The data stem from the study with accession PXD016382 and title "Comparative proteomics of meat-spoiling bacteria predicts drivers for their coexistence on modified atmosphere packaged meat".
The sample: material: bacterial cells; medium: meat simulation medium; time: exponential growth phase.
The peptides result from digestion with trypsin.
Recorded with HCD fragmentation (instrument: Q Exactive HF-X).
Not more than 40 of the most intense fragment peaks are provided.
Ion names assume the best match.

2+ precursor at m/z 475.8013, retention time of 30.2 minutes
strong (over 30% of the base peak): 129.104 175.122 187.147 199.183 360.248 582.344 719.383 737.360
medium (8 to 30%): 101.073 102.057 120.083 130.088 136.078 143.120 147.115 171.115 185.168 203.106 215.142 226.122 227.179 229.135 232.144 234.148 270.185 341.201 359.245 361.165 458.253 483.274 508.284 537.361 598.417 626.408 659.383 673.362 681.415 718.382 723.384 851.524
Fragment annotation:
129.104	a_2+
130.088	y_1-NH3+
147.115	y_1+
270.185	b_3+
341.201	y_3+
483.274	y_5+
582.344	y_6+
681.415	y_7+
851.524	y_9+
Proposed peptide: VGIVVAAHGK
Reliability: 99%
Chemical formula: C43H75N13O11
Calculated monoisotopic mass: 949.5709 Da
Precursor error: +18.0 ppm
Share of listed intensity explained: 25%
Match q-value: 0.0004
Observed mass: 949.588 Da
Order taken from the database: G2-I3, H8-G9